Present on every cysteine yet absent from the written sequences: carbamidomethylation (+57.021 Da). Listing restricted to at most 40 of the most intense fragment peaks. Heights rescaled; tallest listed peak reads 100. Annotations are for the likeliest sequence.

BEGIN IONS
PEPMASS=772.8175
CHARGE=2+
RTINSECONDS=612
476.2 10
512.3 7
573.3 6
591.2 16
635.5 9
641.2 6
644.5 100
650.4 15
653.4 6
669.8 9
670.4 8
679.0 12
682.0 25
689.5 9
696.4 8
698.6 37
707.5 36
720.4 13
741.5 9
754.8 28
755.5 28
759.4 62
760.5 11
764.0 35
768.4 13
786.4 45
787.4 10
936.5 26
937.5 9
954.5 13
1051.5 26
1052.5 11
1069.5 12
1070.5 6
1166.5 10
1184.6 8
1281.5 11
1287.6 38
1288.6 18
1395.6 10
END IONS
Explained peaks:
mz,ion
476.2,y5
591.2,y6
759.4,y8
1287.6,y12
644.5,y12^2
786.4,b6
954.5,b8
1069.5,b9
1184.6,b10
650.4,b11^2
679.0,b12^2
707.5,b13^2
573.3,y6-H2O
635.5,y12-H2O^2
653.4,b5-H2O
768.4,b6-H2O
936.5,b8-H2O
1051.5,b9-H2O
1166.5,b10-H2O
1281.5,b11-H2O
1395.6,b13-H2O
764.0,precursor-H2O^2
760.5,y8+i
787.4,b6+i
937.5,b8-H2O+i
1070.5,b9+i
1288.6,y12+i
Candidate sequences:
1. EQPRCDPADDDGGL | 0.99
Modifications: only the fixed ones | Elemental formula: C60H93N19O27S | Theoretical neutral mass: 1543.6209 Da | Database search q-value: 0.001 | Protein: Netrin-G2 (NTNG2, Q96CW9) | Position in protein: 487-500 | Organism: Homo sapiens

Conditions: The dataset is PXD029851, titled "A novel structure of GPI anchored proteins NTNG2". Sample species: Homo sapiens. Sample details: strain: Expi293F; material: purified protein from PI-PLC-released cell supernatant; genotype: transient expression of HA-NTNG2; extract: HA affinity purification, in-gel chymotrypsin digest. Enzymatic digestion was performed using chymotrypsin. These spectra were measured on LTQ Orbitrap Velos. Fragments were measured at unit resolution, so match them within 0.5 m/z.